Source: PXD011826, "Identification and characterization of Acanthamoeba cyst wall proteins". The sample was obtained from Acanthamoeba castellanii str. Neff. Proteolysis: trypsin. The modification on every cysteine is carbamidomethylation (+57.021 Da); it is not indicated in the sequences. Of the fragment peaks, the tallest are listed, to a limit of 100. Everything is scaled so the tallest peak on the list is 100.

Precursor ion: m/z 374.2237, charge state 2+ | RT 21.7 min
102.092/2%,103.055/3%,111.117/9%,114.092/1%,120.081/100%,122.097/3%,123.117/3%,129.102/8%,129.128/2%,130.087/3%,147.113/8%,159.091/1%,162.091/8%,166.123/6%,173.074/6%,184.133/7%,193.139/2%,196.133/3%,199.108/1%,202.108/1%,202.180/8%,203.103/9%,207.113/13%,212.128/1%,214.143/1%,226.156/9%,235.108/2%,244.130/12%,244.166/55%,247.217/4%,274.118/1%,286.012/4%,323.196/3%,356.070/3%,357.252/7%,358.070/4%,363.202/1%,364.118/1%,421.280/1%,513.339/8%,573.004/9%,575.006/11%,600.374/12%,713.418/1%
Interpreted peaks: y1 at 147.113 | y2 at 244.166 | y3 at 357.252 | y5 at 513.339 | y6 at 600.374 | b2 at 235.108 | y1-H2O at 129.102 | y1-NH3 at 130.087 | y2-H2O at 226.156 | b3-H2O at 274.118 | a2 at 207.113 | SGV internal at 244.130 | immonium F at 120.081
Top candidate: FSGVLPK (highly likely)
Elemental formula: C36H58N8O9; Monoisotopic mass: 746.4327 Da; Backbone bonds with an ion: 5 of 6; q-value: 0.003; From protein: Prohibitin (ACA1_209830, L8GYH4); Protein positions: 58-64; Neutral mass: 746.433 Da